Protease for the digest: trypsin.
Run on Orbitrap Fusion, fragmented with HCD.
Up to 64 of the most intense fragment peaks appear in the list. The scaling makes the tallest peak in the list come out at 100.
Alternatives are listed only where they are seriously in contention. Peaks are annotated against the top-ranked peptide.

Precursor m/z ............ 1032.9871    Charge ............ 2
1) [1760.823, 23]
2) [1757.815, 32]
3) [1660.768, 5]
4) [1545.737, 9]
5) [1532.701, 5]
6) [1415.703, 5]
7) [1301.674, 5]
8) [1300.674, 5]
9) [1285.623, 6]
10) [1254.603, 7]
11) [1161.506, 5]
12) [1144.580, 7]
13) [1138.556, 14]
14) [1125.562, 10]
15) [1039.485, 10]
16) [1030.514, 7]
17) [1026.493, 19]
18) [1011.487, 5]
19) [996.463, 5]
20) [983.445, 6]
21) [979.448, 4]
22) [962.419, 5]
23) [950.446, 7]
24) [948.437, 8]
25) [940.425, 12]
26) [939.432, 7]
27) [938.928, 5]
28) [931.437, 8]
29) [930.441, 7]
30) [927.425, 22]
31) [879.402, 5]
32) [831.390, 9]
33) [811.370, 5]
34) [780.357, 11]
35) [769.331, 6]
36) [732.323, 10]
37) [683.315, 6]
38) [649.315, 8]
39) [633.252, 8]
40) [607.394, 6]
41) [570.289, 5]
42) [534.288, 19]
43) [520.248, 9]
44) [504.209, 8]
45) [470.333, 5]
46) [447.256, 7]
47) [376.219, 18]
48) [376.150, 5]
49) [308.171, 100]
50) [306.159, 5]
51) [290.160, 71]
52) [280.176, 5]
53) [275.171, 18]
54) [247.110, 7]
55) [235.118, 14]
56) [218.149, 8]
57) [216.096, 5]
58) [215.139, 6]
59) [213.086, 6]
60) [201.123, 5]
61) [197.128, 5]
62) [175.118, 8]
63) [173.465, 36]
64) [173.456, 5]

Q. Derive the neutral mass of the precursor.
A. It comes to 2063.960 Da, via (m/z − 1.00728) × 2.

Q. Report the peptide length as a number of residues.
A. The peptide is 19 residues long.

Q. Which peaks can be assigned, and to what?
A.
mz,ion
218.149,y2
275.171,y3
376.219,y4
447.256,y5
534.288,y6
649.315,y7
780.357,y8
927.425,y9
1026.493,y10
1125.562,y11
1254.603,y12
1545.737,y14
1660.768,y15
1757.815,y16
879.402,y16++
308.171,b3
520.248,b5
683.315,b6
811.370,b7
940.425,b8
1039.485,b9
1138.556,b10
1285.623,b11
201.123,y2-NH3
938.928,y17-H2O++
939.432,y17-NH3++
290.160,b3-H2O
280.176,a3
1011.487,a9
213.086,int(PD)
235.118,int(HP)
376.150,int(PDY)
504.209,int(PDYQ)
633.252,int(PDYQE)
732.323,int(PDYQEV)

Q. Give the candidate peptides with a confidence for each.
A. GIHPDYQEVVFMDSATGAK [near certain]

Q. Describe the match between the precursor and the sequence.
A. That is an error of -1.3 ppm, since the calculated m/z is 1032.9884.

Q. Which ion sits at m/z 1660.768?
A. Peak m/z 1660.768 -> y15: the last 15 residues (DYQEVVFMDSATGAK), charge 1+.

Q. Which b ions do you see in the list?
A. b3, b5, b6, b7, b8, b9, b10 and b11.